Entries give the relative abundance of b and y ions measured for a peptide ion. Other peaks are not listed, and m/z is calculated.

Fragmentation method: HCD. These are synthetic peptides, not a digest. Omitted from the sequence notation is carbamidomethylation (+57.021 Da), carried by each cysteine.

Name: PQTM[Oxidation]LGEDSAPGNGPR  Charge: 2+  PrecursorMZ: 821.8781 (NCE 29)
#1 226.12|62 [b2]
#2 327.17|37 [b3]
#3 329.19|24 [y3]
#4 474.20|24 [b4]
#5 587.29|20 [b5]
#6 597.31|51 [y6]
#7 668.35|10 [y7]
#8 755.38|41 [y8]
#9 870.41|29 [y9]
#10 888.38|9 [b8]
#11 999.45|25 [y10]
#12 1046.45|8 [b10]
#13 1056.47|100 [y11]
#14 1169.55|45 [y12]
#15 1316.59|15 [y13]
#16 1417.64|36 [y14]

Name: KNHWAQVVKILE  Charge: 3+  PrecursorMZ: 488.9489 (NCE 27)
#1 148.06|100 [y1]
#2 243.15|4 [b2]
#3 261.14|49 [y2]
#4 283.65|18 [b4++]
#5 301.20|6 [y5++]
#6 319.16|93 [b5++]
#7 350.73|8 [y6++]
#8 374.23|7 [y3]
#9 380.20|44 [b3]
#10 383.19|95 [b6++]
#11 414.76|12 [y7++]
#12 432.73|75 [b7++]
#13 450.28|3 [y8++]
#14 482.26|28 [b8++]
#15 502.32|36 [y4]
#16 543.32|6 [y9++]
#17 546.31|24 [b9++]
#18 566.28|15 [b4]
#19 601.39|92 [y5]
#20 602.85|61 [b10++]
#21 611.85|6 [y10++]
#22 637.32|25 [b5]
#23 659.39|44 [b11++]
#24 668.87|13 [y11++]
#25 700.46|57 [y6]
#26 765.38|15 [b6]
#27 828.52|23 [y7]
#28 864.45|9 [b7]
#29 899.56|7 [y8]
#30 963.52|15 [b8]

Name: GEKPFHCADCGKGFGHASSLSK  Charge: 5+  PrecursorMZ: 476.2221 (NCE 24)
#1 147.11|26 [y1]
#2 187.07|22 [b2]
#3 234.14|24 [y2]
#4 296.67|10 [y6++]
#5 315.17|4 [b3]
#6 347.23|6 [y3]
#7 348.68|35 [b6++]
#8 365.20|10 [y7++]
#9 373.54|4 [y11+++]
#10 393.71|5 [y8++]
#11 428.69|16 [b7++]
#12 434.26|23 [y4]
#13 445.89|77 [y13+++]
#14 464.21|4 [b8++]
#15 482.21|12 [b13+++]
#16 484.23|10 [y14+++]
#17 495.75|45 [y10++]
#18 507.91|36 [y15+++]
#19 521.29|69 [y5]
#20 521.72|48 [b9++]
#21 550.24|22 [b15+++]
#22 559.29|12 [b5]
#23 561.25|100 [y16+++]
#24 588.31|10 [y12++]
#25 592.33|62 [y6]
#26 595.92|41 [b16+++]
#27 601.74|3 [b10++]
#28 606.94|23 [y17+++]
#29 630.25|8 [b11++]
#30 655.96|6 [y18+++]
#31 668.33|7 [y13++]
#32 677.62|12 [b19+++]
#33 688.31|13 [y19+++]
#34 696.35|7 [b6]
#35 722.81|5 [b13++]
#36 725.84|9 [y14++]